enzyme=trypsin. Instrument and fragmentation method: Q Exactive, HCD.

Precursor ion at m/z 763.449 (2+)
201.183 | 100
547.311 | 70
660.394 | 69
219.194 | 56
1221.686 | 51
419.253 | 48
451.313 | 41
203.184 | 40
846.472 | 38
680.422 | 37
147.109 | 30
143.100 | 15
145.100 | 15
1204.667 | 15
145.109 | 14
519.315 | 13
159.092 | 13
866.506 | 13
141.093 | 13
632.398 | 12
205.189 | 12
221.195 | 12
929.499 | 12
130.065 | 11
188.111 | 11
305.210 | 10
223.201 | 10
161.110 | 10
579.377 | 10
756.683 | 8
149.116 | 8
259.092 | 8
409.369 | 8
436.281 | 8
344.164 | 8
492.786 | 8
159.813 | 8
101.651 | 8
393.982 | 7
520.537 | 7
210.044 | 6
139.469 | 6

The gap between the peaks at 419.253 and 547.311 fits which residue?
The separation is 128.058, consistent with glutamine (Q) at residue mass 128.059.

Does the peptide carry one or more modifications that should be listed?
Yes. Mods: an iTRAQ 8-plex tag on the N-terminus and an iTRAQ 8-plex tag on K7.

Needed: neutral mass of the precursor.
Mass (neutral) 1524.883 Da, computed as (m/z − 1.00728) × 2.

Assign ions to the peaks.
547.311 [b2], 660.394 [b3], 419.253 [b1], 451.313 [y1], 846.472 [b4], 680.422 [y3], 519.315 [a2], 159.092 [immonium W], 866.506 [y4], 632.398 [a3], 929.499 [b5-H2O], 305.210 [tag ion], 579.377 [y2]

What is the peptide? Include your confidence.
{"[iTRAQ8plex]-NQLWTQK[iTRAQ8plex]": 0.98}